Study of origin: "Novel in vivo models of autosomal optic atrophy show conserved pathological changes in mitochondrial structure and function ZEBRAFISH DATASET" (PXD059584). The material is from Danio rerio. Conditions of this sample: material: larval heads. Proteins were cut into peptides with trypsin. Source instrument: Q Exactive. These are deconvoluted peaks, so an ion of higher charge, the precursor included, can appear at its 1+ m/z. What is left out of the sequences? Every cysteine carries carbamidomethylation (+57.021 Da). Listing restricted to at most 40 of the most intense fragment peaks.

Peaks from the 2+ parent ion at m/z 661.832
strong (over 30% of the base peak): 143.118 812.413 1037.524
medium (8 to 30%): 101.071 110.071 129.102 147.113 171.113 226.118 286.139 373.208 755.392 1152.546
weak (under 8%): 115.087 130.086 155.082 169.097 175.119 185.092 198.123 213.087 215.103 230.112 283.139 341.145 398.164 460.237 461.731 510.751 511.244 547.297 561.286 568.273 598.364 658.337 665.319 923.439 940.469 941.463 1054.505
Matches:
1. AVDPQGPPTSPEK (prob. 99%)
Monoisotopic mass: 1321.6514 Da | Intensity explained: 90% | Cleavages seen: 10 of 12 | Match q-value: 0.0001 | Source protein: Titin isoform X1 (ttn.2, A0AC58GHF7) | Species: Danio rerio
Fragment matches:
1037.524,y10
812.413,y8
143.118,a2
755.392,y7
226.118,int PQ
171.113,b2
373.208,y3
286.139,b3
1152.546,y11
129.102,y1-H2O
147.113,y1
101.071,Q immonium
510.751,y10-NH3^2
460.237,y4
185.092,int SP
923.439,y9-NH3
283.139,int PQG
341.145,int DPQ
665.319,b7
658.337,y6
198.123,int PQ-CO
398.164,int DPQG
213.087,int DP
215.103,int VD
461.731,y9-H2O^2
568.273,b6
130.086,y1-NH3
511.244,b5
561.286,y5
940.469,y9
155.082,int GP